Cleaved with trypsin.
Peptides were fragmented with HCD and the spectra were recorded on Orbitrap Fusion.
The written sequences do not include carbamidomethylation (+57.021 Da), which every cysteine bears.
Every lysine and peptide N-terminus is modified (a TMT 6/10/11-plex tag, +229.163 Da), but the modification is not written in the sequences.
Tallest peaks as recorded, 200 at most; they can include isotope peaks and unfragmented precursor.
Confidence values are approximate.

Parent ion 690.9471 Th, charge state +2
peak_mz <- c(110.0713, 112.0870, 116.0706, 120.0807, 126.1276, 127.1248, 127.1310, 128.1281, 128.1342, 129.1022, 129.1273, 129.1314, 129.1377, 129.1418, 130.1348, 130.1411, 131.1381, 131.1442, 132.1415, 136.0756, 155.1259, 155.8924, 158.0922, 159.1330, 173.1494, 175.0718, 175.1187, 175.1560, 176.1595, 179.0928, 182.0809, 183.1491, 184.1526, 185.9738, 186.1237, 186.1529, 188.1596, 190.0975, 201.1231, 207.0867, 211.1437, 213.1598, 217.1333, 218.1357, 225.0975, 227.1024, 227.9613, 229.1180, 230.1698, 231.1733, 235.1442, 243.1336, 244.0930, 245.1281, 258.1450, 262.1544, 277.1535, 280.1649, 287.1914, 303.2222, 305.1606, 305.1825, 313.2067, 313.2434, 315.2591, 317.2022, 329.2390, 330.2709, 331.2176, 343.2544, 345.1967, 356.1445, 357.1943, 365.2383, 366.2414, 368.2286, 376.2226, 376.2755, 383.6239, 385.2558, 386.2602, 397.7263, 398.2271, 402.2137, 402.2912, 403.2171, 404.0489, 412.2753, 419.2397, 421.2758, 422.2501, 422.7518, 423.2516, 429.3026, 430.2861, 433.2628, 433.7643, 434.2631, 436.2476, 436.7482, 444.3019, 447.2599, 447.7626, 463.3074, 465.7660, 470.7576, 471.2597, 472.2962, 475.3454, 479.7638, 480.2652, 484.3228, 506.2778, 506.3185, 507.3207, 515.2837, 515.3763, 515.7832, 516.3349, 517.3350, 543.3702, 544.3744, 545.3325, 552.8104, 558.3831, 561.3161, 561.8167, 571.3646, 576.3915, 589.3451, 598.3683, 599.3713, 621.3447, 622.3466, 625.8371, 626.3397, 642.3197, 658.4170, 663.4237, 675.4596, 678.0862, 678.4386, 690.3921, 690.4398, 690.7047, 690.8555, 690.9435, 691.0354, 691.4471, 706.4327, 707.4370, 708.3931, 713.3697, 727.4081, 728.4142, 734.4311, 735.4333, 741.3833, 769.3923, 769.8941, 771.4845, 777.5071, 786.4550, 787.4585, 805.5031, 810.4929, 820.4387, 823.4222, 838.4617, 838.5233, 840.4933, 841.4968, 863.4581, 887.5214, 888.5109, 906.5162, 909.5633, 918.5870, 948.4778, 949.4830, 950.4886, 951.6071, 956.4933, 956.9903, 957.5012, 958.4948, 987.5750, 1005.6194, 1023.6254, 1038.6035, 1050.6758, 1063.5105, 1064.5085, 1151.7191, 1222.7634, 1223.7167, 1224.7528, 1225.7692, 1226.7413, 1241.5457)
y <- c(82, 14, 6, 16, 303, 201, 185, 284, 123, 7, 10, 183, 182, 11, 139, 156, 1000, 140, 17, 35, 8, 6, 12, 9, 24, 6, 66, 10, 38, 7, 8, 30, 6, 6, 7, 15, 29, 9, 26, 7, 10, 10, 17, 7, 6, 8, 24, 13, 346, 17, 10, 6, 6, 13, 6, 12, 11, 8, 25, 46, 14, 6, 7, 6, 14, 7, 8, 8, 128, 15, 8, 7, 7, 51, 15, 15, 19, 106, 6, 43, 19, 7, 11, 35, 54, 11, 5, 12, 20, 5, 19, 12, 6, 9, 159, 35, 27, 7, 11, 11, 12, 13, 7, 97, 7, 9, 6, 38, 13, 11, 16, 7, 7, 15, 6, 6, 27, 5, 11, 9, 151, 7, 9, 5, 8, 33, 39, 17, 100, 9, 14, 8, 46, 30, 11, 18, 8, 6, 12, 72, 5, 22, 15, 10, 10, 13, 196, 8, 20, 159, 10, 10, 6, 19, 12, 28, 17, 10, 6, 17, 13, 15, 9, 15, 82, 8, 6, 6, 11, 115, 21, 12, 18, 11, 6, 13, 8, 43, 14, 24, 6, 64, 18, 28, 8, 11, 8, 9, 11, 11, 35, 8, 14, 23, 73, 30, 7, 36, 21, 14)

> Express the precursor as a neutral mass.
The calculation (m/z − 1.00728) × 2 returns 1379.880 Da.

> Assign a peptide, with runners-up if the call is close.
TVIYVLSK
Match probability: 99%

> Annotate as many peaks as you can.
376.2755 (y1); 463.3074 (y2); 576.3915 (y3); 675.4596 (y4); 838.5233 (y5); 951.6071 (y6); 1050.6758 (y7); 331.2176 (b1); 430.2861 (b2); 543.3702 (b3); 706.4327 (b4); 805.5031 (b5); 918.5870 (b6); 1005.6194 (b7); 558.3831 (y3-H2O); 412.2753 (b2-H2O); 303.2222 (a1); 402.2912 (a2); 515.3763 (a3); 678.4386 (a4); 777.5071 (a5); 690.9435 (p++); 201.1231 (internal LS); 213.1598 (internal VI); 277.1535 (internal IY); 376.2226 (internal VIY); 136.0756 (immonium Y); 230.1698 (intact tag); 126.1276 (tag reporter); 127.1248 (tag reporter); 127.1310 (tag reporter); 128.1281 (tag reporter); 128.1342 (tag reporter); 129.1273 (tag reporter); 129.1314 (tag reporter); 129.1377 (tag reporter); 129.1418 (tag reporter); 130.1348 (tag reporter); 130.1411 (tag reporter); 131.1381 (tag reporter); 131.1442 (tag reporter); 132.1415 (tag reporter M+1); 231.1733 (intact tag M+1); 544.3744 (b3 M+1); 691.4471 (p++ M+1); 707.4370 (b4 M+1)

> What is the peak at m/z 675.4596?
m/z 675.4596 represents y4, namely the last 4 residues (VLSK), charge 1+.

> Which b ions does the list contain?
b1, b2, b3, b4, b5, b6 and b7.

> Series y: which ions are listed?
y1, y2, y3, y4, y5, y6 and y7.